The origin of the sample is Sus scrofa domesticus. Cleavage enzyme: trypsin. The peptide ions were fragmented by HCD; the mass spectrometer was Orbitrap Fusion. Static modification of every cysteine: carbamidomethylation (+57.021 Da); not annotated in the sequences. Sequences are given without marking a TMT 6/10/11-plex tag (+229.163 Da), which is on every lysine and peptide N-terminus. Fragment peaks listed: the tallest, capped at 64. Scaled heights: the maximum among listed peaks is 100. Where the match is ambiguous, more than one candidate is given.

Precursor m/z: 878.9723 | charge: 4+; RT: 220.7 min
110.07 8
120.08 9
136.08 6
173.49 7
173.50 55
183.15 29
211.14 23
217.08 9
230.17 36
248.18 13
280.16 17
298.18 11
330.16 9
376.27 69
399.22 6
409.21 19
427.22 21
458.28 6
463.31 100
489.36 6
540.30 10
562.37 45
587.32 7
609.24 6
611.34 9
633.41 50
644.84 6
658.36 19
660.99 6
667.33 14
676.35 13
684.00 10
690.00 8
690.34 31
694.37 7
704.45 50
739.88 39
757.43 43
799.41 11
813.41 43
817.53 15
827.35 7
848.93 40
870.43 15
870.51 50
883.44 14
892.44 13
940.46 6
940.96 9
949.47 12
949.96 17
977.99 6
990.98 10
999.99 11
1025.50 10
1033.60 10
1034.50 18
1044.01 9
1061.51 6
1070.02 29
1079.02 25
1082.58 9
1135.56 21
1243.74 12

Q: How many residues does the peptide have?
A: Peptide length = 29 residues.

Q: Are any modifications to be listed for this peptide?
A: No.

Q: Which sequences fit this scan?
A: EVEAVIPDHCVFASNTSALPISEIAAVSK - secure

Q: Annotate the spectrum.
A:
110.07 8 [imm. H]
120.08 9 [imm. F]
136.08 6 [unknown]
173.49 7 [unknown]
173.50 55 [unknown]
183.15 29 [internal-IP-28]
211.14 23 [internal-IP]
217.08 9 [internal-SE]
230.17 36 [tag ion]
248.18 13 [unknown]
280.16 17 [internal-PIS-18]
298.18 11 [internal-PIS]
330.16 9 [internal-ISE]
376.27 69 [y1]
399.22 6 [internal-VEAV]
409.21 19 [unknown]
427.22 21 [internal-PISE]
458.28 6 [b2]
463.31 100 [y2]
489.36 6 [unknown]
540.30 10 [internal-PISEI]
562.37 45 [y3]
587.32 7 [b3]
609.24 6 [internal-PDHCV]
611.34 9 [internal-PISEIA]
633.41 50 [y4]
644.84 6 [unknown]
658.36 19 [b4]
660.99 6 [unknown]
667.33 14 [unknown]
676.35 13 [unknown]
684.00 10 [unknown]
690.00 8 [unknown]
690.34 31 [b10^2+]
694.37 7 [unknown]
704.45 50 [y5]
739.88 39 [b11^2+]
757.43 43 [b5]
799.41 11 [unknown]
813.41 43 [b12^2+]
817.53 15 [y6]
827.35 7 [unknown]
848.93 40 [b13^2+]
870.43 15 [unknown]
870.51 50 [b6]
883.44 14 [b14-18^2+]
892.44 13 [b14^2+]
940.46 6 [b15-18^2+]
940.96 9 [b15-17^2+]
949.47 12 [b15^2+]
949.96 17 [b15^2+ M+1]
977.99 6 [unknown]
990.98 10 [b16-18^2+]
999.99 11 [b16^2+]
1025.50 10 [unknown]
1033.60 10 [y8]
1034.50 18 [b17-18^2+]
1044.01 9 [unknown]
1061.51 6 [unknown]
1070.02 29 [b18-18^2+]
1079.02 25 [b18^2+]
1082.58 9 [b8]
1135.56 21 [b19^2+]
1243.74 12 [y10]

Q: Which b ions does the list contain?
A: b2, b3, b4, b5, b6, b8, b10, b11, b12, b13, b14, b15, b16, b18 and b19.